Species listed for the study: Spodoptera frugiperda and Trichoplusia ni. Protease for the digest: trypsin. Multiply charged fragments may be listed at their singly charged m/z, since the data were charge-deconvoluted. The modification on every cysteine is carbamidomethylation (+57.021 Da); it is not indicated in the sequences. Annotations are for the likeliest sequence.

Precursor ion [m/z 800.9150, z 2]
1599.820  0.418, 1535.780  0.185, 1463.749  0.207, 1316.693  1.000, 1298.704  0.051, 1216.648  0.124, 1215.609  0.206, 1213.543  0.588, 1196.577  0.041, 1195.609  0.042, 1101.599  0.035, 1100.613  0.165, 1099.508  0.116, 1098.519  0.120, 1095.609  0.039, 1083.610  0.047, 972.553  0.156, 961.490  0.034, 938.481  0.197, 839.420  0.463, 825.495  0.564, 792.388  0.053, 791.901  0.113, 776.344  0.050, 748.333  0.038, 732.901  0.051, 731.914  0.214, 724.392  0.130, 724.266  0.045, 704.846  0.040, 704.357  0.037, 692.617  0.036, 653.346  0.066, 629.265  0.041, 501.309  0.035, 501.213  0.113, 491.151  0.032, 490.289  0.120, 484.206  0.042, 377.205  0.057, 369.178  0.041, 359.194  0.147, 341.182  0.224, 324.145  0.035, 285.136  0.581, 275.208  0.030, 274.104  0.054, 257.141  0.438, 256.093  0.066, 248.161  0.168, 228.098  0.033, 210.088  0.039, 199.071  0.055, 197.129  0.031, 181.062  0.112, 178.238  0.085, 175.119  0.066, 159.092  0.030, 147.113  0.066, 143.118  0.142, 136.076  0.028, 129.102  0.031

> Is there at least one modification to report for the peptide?
Modifications to report: none.

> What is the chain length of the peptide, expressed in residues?
Residues: 13.

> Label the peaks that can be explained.
y1 +R 175.119; y4 +LNV 501.309; y7 +PVQ 825.495; y8 +F 972.553; y9 +Q 1100.613; y11 +TD 1316.693; y12 +F 1463.749; b2 +HF 285.136; b4 +TD 501.213; b5 +Q 629.265; b6 +F 776.344; y9-NH3 1083.610; y11-H2O 1298.704; b10-H2O 1195.609; b10-NH3 1196.577; b12-H2O^2 704.846; a2 257.141; precursor-H2O^2 791.901; precursor-NH3^2 792.388; int(PV) 197.129

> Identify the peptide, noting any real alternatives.
HFTDQFPVQLNVR (prob. 0.99)